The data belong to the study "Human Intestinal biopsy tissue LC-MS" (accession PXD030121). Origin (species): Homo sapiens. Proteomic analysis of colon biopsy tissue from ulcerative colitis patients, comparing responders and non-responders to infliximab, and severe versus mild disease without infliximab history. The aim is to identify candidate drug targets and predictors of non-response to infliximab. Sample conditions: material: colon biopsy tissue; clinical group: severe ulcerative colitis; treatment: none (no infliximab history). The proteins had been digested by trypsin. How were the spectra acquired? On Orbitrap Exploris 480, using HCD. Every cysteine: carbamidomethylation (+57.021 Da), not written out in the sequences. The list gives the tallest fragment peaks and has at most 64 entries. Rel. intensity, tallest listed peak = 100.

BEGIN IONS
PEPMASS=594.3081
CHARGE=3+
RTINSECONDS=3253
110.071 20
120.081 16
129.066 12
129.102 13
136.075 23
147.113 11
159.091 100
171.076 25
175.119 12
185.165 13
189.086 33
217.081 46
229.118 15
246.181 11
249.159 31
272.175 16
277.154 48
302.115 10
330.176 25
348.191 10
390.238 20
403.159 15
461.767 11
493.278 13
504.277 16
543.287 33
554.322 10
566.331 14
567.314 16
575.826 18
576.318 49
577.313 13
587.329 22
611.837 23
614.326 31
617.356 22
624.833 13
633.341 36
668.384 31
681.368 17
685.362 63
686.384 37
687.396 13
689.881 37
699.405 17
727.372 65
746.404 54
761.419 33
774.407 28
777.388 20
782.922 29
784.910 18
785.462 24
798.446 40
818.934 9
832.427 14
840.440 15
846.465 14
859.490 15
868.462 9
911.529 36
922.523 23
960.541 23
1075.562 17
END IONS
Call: TDWLDGK[Carbamyl]HVVFGHVK
Match probability: 0.80
Next best: other (0.20)
Fragment matches: 159.091 is W immonium | 217.081 is b2 | 689.881 is y12^2 | 633.341 is y11^2 | 189.086 is a2 | 782.922 is y13^2 | 774.407 is y13-NH3^2 | 785.462 is y7 | 922.523 is y8 | 587.329 is y5 | 110.071 is H immonium | 575.826 is y10^2 | 681.368 is y12-NH3^2 | 567.314 is y10-NH3^2 | 120.081 is F immonium | 403.159 is b3 | 840.440 is y14^2 | 129.102 is y1-H2O | 624.833 is y11-NH3^2 | 147.113 is y1 | 461.767 is y8^2 | 246.181 is y2